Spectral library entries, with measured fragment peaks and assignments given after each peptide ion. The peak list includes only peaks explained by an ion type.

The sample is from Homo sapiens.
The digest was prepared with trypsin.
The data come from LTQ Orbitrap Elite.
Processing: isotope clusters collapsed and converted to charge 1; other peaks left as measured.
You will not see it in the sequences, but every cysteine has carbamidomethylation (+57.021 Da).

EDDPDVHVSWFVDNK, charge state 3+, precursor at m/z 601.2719
#1 120.081 | 37 [immonium F]
#2 129.103 | 33 [y_1-H2O]
#3 147.113 | 14 [y_1]
#4 159.093 | 42 [immonium W]
#5 227.067 | 31 [b_2-H2O]
#6 237.135 | 17 [internal VH]
#7 244.128 | 14 [y_2-NH3]
#8 261.156 | 57 [y_2]
#9 342.095 | 19 [b_3-H2O]
#10 376.186 | 16 [y_3]
#11 475.254 | 52 [y_4]
#12 481.578 | 22 [y_12+++]
#13 615.826 | 30 [y_10++]
#14 622.322 | 30 [y_5]
#15 673.330 | 26 [y_11++]
#16 895.442 | 54 [y_7]
#17 1442.712 | 100 [y_12]
Confidence in the match: 99%

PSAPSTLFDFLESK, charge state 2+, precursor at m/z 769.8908
#1 120.081 | 5 [immonium F]
#2 129.102 | 4 [y_1-H2O]
#3 147.113 | 4 [y_1]
#4 157.097 | 10 [a_2]
#5 167.082 | 23 [b_2-H2O]
#6 185.092 | 18 [b_2]
#7 215.140 | 4 [internal TL]
#8 234.145 | 11 [y_2]
#9 238.119 | 36 [b_3-H2O]
#10 256.130 | 26 [b_3]
#11 523.251 | 5 [b_6-H2O]
#12 623.332 | 11 [y_5]
#13 654.342 | 20 [b_7]
#14 738.365 | 9 [y_6]
#15 885.434 | 17 [y_7]
#16 998.520 | 9 [y_8]
#17 1099.568 | 7 [y_9]
#18 1186.604 | 12 [y_10]
#19 1283.654 | 100 [y_11]
#20 1354.694 | 22 [y_12]
#21 1441.717 | 14 [y_13]
#22 1538.776 | 58 [precursor]
Confidence in the match: 99%

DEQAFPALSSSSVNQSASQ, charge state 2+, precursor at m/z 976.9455
#1 130.050 | 10 [y_1-NH3]
#2 147.077 | 26 [y_1]
#3 217.081 | 8 [a_2]
#4 234.109 | 35 [y_2]
#5 243.110 | 7 [internal NQ]
#6 373.136 | 38 [b_3]
#7 444.172 | 100 [b_4]
#8 574.225 | 9 [b_5-NH3]
#9 591.239 | 44 [b_5]
#10 634.283 | 13 [y_6]
#11 759.332 | 7 [b_7]
#12 820.389 | 10 [y_8]
#13 872.415 | 12 [b_8]
#14 959.433 | 9 [b_9]
#15 1081.480 | 11 [y_11]
#16 1362.637 | 37 [y_14]
Confidence in the match: 99%

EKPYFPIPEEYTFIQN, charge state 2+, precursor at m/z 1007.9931
#1 120.081 | 38 [immonium F]
#2 133.061 | 10 [y_1]
#3 136.076 | 12 [immonium Y]
#4 227.104 | 10 [internal PE]
#5 233.166 | 11 [internal FI-CO]
#6 240.134 | 34 [b_2-H2O]
#7 242.150 | 43 [internal IQ]
#8 243.109 | 85 [y_2-H2O]
#9 244.092 | 72 [y_2-NH3]
#10 249.124 | 7 [internal TF]
#11 261.120 | 100 [y_2]
#12 261.160 | 8 [internal FI]
#13 356.146 | 20 [internal PEE]
#14 357.178 | 9 [y_3-NH3]
#15 374.204 | 24 [y_3]
#16 389.219 | 9 [internal KPY]
#17 408.192 | 24 [internal PYF]
#18 518.263 | 7 [b_4]
#19 521.273 | 10 [y_4]
#20 536.286 | 6 [internal KPYF]
#21 566.287 | 6 [internal PIPEE]
#22 618.330 | 33 [internal PYFPI]
#23 647.312 | 19 [b_5-H2O]
#24 665.330 | 37 [b_5]
#25 729.351 | 13 [internal PIPEEY]
#26 738.859 | 22 [b_12-H2O++]
#27 767.323 | 21 [internal PEEYTF]
#28 857.452 | 51 [b_7-H2O]
#29 875.467 | 63 [b_7]
#30 1140.525 | 35 [y_9]
#31 1393.668 | 8 [b_11]
#32 1466.727 | 6 [a_12]
#33 1476.701 | 19 [b_12-H2O]
#34 1494.714 | 33 [b_12]
#35 1613.795 | 17 [a_13]
#36 1623.782 | 42 [b_13-H2O]
#37 1641.778 | 30 [b_13]
#38 1754.863 | 48 [b_14]
Confidence in the match: 99%